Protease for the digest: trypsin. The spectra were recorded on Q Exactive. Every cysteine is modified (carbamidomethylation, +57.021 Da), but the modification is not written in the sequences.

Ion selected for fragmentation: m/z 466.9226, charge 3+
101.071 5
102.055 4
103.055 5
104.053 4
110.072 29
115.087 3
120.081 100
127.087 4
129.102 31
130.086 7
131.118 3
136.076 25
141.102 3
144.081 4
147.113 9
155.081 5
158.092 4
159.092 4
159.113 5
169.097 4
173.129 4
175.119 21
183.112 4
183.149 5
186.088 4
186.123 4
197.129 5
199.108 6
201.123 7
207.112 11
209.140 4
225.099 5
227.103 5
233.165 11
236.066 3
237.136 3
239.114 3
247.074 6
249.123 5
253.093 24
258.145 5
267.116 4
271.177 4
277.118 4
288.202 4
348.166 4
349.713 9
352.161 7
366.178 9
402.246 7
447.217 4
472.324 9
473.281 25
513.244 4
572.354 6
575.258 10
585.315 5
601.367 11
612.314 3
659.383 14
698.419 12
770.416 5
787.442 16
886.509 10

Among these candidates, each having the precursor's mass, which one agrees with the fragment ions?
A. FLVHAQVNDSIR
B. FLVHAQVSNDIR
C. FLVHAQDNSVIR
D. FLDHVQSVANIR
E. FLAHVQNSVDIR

Answer D: FLDHVQSVANIR.

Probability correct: 99%
Peaks accounted for:
101.071 → immonium Q
110.072 → immonium H
120.081 → immonium F
158.092 → y1-NH3
175.119 → y1
186.088 → int AN
209.140 → int HV-CO
225.099 → int DH-CO
233.165 → a2
237.136 → int HV
253.093 → int DH
258.145 → int SVA
271.177 → y2-NH3
288.202 → y2
352.161 → int DHV
366.178 → int LDH
402.246 → y3
473.281 → y4
513.244 → b4
572.354 → y5
612.314 → b5
659.383 → y6
770.416 → y7-NH3
787.442 → y7
886.509 → y8